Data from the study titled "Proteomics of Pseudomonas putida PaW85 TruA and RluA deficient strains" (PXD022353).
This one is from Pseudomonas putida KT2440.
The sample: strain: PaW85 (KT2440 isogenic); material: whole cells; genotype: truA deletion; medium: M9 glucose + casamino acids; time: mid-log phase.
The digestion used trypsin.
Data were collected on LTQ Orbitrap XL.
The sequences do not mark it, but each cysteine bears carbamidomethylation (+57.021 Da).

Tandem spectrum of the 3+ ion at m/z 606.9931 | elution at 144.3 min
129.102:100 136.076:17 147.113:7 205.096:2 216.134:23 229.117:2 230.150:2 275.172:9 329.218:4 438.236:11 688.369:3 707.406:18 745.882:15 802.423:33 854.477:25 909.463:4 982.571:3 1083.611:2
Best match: SKIDEYTKFVGIYGAK
Certainty: 0.99
Competing matches: none close
Mods: none
Elemental formula: C85H131N19O25
Calculated monoisotopic mass: 1817.9564 Da
Share of listed intensity explained: 98%
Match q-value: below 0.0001
Protein match: Aspartate--tRNA(Asp/Asn) ligase (aspS, Q88NJ4)
Neutral mass: 1817.957 Da
Peak annotations:
- y_1-18, 129.102
- immonium Y, 136.076
- y_1, 147.113
- b_2, 216.134
- int ID, 229.117
- int TK, 230.150
- y_3, 275.172
- b_3, 329.218
- y_4, 438.236
- y_12^2+, 688.369
- y_7, 707.406
- y_13^2+, 745.882
- y_14^2+, 802.423
- y_8, 854.477
- y_9, 982.571
- y_10, 1083.611